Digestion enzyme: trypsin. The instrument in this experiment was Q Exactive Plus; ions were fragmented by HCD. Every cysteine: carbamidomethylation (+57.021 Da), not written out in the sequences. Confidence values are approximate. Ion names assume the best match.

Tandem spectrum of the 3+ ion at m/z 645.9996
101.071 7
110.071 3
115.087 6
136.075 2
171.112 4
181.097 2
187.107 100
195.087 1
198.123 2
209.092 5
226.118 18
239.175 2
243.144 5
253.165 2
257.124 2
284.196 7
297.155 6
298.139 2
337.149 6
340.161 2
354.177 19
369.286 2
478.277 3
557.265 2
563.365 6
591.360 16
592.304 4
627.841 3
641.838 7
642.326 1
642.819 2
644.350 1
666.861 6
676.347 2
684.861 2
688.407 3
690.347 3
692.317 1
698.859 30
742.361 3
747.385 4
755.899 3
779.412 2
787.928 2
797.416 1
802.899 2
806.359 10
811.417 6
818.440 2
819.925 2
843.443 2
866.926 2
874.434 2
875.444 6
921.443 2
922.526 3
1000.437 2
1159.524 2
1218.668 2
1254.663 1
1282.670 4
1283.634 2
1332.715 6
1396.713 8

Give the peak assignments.
y2 at 187.107, b2 at 171.112, b3 at 284.196, b6 at 591.360, b7 at 688.407, b9 at 922.526, b11++ at 592.304, b12 at 1282.670, b12++ at 641.838, b13 at 1396.713, b13++ at 698.859, b14++ at 747.385, b15++ at 811.417, b16++ at 875.444, y3-H2O at 297.155, y3-NH3 at 298.139, b12-CH4SO at 1218.668, b13-CH4SO at 1332.715, b13-NH3++ at 690.347, b15-NH3++ at 802.899, b16-NH3++ at 866.926, a6 at 563.365, internal GH at 195.087, internal PQ-CO at 198.123, internal PQ at 226.118, internal QQ at 257.124, internal NPQ at 340.161, internal PQQ at 354.177, internal PPHM[+15.9949]NV at 692.317, imm(Q) at 101.071, imm(H) at 110.071

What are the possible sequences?
#1 IGLLGHPPHM[+15.9949]NVNPQQPA: 0.99

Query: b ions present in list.
b2, b3, b6, b7, b9, b11, b12, b13, b14, b15 and b16.

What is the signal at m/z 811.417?
m/z 811.417 is b15++: the first 15 residues (IGLLGHPPHMNVNPQ), charge 2+.

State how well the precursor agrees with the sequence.
The theoretical value, m/z 646.0001, yields a relative error of -0.8 ppm.

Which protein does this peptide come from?
Inositol 1,4,5-trisphosphate receptor (ITPR1, A0A8D1A129), residues 2742 to 2759; the same sequence is also encoded elsewhere (other genes: 5).